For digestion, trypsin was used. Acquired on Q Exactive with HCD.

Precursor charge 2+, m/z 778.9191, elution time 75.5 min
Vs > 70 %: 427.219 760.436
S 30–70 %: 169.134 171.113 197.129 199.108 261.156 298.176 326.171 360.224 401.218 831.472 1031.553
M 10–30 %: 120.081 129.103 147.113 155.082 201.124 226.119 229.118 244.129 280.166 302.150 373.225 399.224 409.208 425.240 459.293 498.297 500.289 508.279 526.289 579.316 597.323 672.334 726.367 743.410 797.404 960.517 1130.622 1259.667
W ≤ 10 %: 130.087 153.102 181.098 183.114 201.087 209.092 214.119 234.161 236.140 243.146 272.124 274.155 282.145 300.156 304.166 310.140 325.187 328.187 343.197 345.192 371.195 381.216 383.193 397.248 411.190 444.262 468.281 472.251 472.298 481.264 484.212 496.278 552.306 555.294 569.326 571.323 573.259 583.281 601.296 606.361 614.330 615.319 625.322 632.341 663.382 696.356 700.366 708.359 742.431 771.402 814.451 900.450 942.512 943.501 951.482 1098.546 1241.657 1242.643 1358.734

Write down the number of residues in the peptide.
A total of 15 residues.

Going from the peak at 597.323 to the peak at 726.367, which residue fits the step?
Peak-to-peak difference 129.044; matches glutamate (E), residue mass 129.043.

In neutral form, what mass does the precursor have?
The m/z less the proton mass (1.00728), all multiplied by 2, is 1555.824 Da.

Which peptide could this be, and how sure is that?
1. TPVEVAEAPGFVVNK: very high

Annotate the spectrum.
y7: 760.436
b4: 427.219
PVE internal: 326.171
b3: 298.176
y10: 1031.553
b2: 199.108
a2: 171.113
PV-CO internal: 169.134
y2: 261.156
PGFV internal: 401.218
y8: 831.472
y3: 360.224
PV internal: 197.129
PGFVV internal: 500.289
y1-H2O: 129.103
y11: 1130.622
b5: 526.289
VE internal: 229.118
PVEV internal: 425.240
b3-H2O: 280.166
PGF internal: 302.150
y12: 1259.667
F immonium: 120.081
y4: 459.293
y9: 960.517
b4-H2O: 409.208
b6: 597.323
y2-NH3: 244.129
APG internal: 226.119
b5-H2O: 508.279
PG internal: 155.082
y7-NH3: 743.410
y1: 147.113
a4: 399.224
b8: 797.404
VE-CO internal: 201.124
b7: 726.367
b6-H2O: 579.316
PVEVA internal: 496.278
PGFVVN internal: 614.330
EVA internal: 300.156
AEA internal: 272.124
PVEVAE internal: 625.322
y13: 1358.734
y1-NH3: 130.087
AE internal: 201.087
VEV internal: 328.187
y6: 663.382
b10: 951.482
y5: 606.361
y3-NH3: 343.197
y9-NH3 2+: 472.251
b11: 1098.546
y9-H2O: 942.512
y2-H2O: 243.146
b7-H2O: 708.359
b2-H2O: 181.098
VAEA internal: 371.195
a6: 569.326
VN internal: 214.119
y8-NH3: 814.451
y12-H2O: 1241.657
EVA-H2O internal: 282.145
GFV internal: 304.166
y12-NH3: 1242.643

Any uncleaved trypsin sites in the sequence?
No site was missed.

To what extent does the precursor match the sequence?
The expected m/z is 778.9196, making the error -0.6 ppm.